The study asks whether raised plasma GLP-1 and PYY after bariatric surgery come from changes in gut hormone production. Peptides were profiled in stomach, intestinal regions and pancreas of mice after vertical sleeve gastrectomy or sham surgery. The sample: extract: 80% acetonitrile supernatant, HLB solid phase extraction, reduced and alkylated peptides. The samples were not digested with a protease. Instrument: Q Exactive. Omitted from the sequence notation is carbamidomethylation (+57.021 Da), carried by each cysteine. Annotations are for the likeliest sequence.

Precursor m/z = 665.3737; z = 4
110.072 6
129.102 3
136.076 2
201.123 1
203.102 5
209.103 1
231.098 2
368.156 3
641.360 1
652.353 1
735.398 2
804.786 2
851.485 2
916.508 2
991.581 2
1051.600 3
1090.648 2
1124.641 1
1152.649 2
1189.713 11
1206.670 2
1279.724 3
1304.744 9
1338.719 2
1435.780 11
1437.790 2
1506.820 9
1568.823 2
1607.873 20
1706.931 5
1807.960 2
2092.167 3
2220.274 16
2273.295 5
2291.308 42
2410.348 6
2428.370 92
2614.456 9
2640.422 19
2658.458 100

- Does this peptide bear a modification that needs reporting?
  None to report.

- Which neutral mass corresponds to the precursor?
  Neutral mass: 2657.466 Da; formula: (m/z − 1.00728) × 4.

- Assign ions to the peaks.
  110.072 → H immonium
136.076 → Y immonium
201.123 → internal TV
203.102 → a2
209.103 → internal HA
231.098 → b2
368.156 → b3
851.485 → b7
991.581 → y8
1051.600 → b9
1090.648 → y9
1152.649 → b10
1189.713 → y10
1304.744 → y11
1435.780 → y12
1506.820 → y13
1568.823 → b14
1607.873 → y14
1706.931 → y15
2092.167 → y18
2220.274 → y19
2273.295 → y20-H2O
2291.308 → y20
2428.370 → y21
2658.458 → parent

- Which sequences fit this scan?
  TEHAKRKTVTAMDVVYALKRQGR - 99%

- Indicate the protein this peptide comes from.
  Histone H4 (H4c1, P62806), residues 74 to 96 (not unique: other genes encoding it, 1).

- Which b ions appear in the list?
  b2, b3, b7, b9, b10 and b14.

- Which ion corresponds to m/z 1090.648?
  m/z 1090.648 represents y9, namely the last 9 residues (VYALKRQGR), charge 1+.

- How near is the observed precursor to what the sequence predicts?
  Referenced to the computed m/z of 665.3710, the error is +4.1 ppm.